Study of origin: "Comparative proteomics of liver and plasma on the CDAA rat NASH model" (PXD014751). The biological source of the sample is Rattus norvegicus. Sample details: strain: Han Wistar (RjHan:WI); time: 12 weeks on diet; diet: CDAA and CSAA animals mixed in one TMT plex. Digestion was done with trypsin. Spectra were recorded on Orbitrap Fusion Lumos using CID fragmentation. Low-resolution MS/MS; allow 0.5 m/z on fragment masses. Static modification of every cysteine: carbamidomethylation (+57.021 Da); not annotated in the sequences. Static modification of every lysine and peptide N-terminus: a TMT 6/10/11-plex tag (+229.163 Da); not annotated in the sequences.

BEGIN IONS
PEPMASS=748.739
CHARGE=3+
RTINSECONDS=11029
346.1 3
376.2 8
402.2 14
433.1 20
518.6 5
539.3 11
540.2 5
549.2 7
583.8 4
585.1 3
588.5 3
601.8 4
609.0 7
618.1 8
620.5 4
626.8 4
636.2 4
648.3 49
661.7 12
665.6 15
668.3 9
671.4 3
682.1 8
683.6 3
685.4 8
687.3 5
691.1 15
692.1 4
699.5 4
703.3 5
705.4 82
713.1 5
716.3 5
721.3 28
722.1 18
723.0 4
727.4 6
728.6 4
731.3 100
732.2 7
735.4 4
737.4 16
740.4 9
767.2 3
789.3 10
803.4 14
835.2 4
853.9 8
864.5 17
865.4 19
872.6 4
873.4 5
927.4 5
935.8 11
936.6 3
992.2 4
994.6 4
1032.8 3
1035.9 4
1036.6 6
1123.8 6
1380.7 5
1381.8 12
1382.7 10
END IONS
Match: ILESSLYSEEPVEYK
How sure: highly likely
Modified residues: only the fixed ones
Chemical formula: C97[13C]8H164N18[15N]2O33
Monoisotopic mass: 2243.1979 Da
Intensity explained: 29%
Backbone bonds with an ion: 5 of 14
Protein: Integrin subunit alpha 5 (Itga5, A0A8I6A7G7)
Residues: 172-186
Taxon: Rattus norvegicus
Observed mass: 2243.195 Da
Fragment annotation: [(376.2, "y1"), (433.1, "y5^2+"), (539.3, "y2"), (540.2, "y2 isotope"), (668.3, "y3"), (691.1, "b10^2+"), (731.3, "a5"), (789.3, "b12^2+"), (864.5, "y5"), (872.6, "b6"), (1380.7, "b10")]